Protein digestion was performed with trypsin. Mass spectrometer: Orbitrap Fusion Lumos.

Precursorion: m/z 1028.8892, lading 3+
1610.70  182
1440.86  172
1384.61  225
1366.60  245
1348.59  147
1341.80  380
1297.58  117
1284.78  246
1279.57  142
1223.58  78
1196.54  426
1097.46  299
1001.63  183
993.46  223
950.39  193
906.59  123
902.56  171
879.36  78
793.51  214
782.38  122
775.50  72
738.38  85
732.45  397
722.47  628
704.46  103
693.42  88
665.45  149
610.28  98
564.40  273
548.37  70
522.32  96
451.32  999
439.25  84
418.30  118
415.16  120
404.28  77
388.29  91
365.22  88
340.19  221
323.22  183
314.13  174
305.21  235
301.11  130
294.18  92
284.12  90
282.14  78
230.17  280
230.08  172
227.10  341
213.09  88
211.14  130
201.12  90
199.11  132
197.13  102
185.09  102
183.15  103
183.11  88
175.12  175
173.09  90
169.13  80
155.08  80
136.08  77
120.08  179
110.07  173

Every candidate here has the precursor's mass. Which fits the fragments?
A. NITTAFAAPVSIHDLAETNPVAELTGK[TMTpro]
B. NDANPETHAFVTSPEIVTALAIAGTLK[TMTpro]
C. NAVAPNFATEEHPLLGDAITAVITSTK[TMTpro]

Choose B, NDANPETHAFVTSPEIVTALAIAGTLK[TMTpro].

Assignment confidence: 0.99
Labelled peaks: 451.32 = y(1), 564.40 = y(2), 665.45 = y(3), 722.47 = y(4), 793.51 = y(5), 906.59 = y(6), 230.08 = b(2), 301.11 = b(3), 415.16 = b(4), 879.36 = b(8), 950.39 = b(9), 1097.46 = b(10), 1196.54 = b(11), 1297.58 = b(12), 1384.61 = b(13), 1610.70 = b(15), 704.46 = y(4)-18, 775.50 = y(5)-18, 1279.57 = b(12)-18, 1366.60 = b(13)-18, 155.08 = internal TA-18, 173.09 = internal TA, 183.11 = internal VT-18, 185.09 = internal SP, 199.11 = internal PE-28, 201.12 = internal VT, 227.10 = internal PE, 314.13 = internal SPE, 340.19 = internal PEI, 439.25 = internal PEIV, 110.07 = immonium H, 120.08 = immonium F, 305.21 = intact tag